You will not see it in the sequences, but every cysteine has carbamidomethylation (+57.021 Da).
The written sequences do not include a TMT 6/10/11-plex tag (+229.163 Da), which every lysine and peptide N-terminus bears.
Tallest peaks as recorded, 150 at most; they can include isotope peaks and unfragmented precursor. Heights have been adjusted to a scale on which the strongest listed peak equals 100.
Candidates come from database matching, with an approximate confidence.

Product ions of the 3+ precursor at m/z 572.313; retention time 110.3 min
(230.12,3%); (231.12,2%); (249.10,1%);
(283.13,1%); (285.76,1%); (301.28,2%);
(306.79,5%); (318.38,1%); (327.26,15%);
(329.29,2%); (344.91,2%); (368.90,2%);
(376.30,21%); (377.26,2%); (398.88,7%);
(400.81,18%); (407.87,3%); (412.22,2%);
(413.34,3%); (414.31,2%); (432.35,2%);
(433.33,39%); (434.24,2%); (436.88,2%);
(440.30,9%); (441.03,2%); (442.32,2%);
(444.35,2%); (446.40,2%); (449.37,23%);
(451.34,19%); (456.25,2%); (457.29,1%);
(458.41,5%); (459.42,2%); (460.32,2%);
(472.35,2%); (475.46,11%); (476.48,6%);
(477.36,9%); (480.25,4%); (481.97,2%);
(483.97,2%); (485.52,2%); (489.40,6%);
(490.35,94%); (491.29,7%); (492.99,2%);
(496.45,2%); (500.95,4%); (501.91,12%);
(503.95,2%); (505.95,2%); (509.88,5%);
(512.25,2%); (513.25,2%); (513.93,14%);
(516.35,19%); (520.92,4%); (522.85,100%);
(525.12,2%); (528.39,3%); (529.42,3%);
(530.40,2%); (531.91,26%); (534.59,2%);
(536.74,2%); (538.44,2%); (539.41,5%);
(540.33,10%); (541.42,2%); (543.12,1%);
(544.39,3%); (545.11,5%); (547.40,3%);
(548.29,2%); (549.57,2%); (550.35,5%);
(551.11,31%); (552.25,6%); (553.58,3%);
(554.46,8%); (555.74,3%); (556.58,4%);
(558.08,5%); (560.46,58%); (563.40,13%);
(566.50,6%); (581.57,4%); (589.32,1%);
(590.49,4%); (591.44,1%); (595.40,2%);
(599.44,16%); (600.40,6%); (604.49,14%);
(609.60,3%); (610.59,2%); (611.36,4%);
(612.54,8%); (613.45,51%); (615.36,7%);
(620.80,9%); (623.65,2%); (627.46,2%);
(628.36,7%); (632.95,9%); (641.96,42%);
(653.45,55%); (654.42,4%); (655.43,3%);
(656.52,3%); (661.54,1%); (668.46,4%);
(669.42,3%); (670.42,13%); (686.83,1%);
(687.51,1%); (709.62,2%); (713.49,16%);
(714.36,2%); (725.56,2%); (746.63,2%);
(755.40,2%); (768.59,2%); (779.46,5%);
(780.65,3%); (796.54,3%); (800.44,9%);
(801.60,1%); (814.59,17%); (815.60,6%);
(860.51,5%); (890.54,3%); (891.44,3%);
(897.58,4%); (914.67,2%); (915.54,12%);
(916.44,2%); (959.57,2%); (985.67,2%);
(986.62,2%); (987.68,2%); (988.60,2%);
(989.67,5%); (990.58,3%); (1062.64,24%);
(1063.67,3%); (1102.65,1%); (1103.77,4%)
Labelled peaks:
y1 +K: 376.30
y2 +G: 433.33
y3 +G: 490.35
y4 +Y: 653.45
y5 +M(+15.99): 800.44
y5^2+: 400.81
y6^2+ +T: 451.34
y7^2+ +T: 501.91
b1 +P: 327.26
b4 +SWI: 713.49
b5 +T: 814.59
b6 +T: 915.54
b7 +M(+15.99): 1062.64
b7^2+: 531.91
b8^2+ +Y: 613.45
b9^2+ +G: 641.96
b10^2+ +G: 670.42
y3-18: 472.35
b6-18^2+: 449.37
b7-18^2+: 522.85
b8-18^2+: 604.49
b9-18^2+: 632.95
y1 13C: 377.26
y2 13C: 434.24
y3 13C: 491.29
y4 13C: 654.42
b4 13C: 714.36
y5 13C: 801.60
b5 13C: 815.60
b6 13C: 916.44
b7 13C: 1063.67
Top candidate: PSWITTM(+15.99)YGGK (99%)
Modifications: oxidation on M7
Calculated mass: 1713.9166 Da
Bond coverage: 8 of 10
Species: Homo sapiens

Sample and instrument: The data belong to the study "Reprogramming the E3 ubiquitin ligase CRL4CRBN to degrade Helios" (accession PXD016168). Derived from Homo sapiens. Conditions of this sample: run type: fraction series; strain: Jurkat; material: cells; health: T-cell acute lymphoblastic leukemia cell line; time: 4 hours; tmt channels: vehicle (DMSO) x3, ALV1 1 µM, ALV2 1 µM; fraction: 16. Digested with trypsin. Instrument and fragmentation method: Orbitrap Fusion Lumos, CID. Fragment masses are of low resolution, good to about 0.5 m/z.